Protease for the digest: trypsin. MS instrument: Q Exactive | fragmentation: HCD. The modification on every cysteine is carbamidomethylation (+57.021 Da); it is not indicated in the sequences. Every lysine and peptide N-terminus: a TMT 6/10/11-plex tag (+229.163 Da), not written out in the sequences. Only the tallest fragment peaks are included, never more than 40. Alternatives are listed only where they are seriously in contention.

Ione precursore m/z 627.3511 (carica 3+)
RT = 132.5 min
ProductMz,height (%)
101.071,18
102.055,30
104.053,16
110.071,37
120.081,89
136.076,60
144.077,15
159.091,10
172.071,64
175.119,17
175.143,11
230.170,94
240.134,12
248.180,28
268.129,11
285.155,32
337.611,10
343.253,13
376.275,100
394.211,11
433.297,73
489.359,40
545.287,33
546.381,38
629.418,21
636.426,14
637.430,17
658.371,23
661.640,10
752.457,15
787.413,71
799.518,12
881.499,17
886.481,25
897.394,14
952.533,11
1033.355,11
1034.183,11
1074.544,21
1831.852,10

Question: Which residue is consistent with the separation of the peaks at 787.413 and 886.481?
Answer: The interval measures 99.068 and matches valine (V), residue mass 99.068.

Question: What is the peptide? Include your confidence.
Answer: SGGNLEVMGLM(ox)LGK
Match probability: 95%

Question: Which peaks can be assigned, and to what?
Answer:
immonium E 102.055
immonium M 104.053
tag ion 230.170
internal-GNL 285.155
y1 376.275
y2 433.297
b4 545.287
y3 546.381
y4-CH4SO 629.418
b5 658.371
b6 787.413
y6-CH4SO 799.518
b7 886.481
b9 1074.544

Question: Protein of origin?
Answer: COP9 signalosome complex subunit 5 (Cops5, O35864), residues 71 to 84.

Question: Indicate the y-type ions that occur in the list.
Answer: y1, y2 and y3.

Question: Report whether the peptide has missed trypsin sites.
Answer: It has none.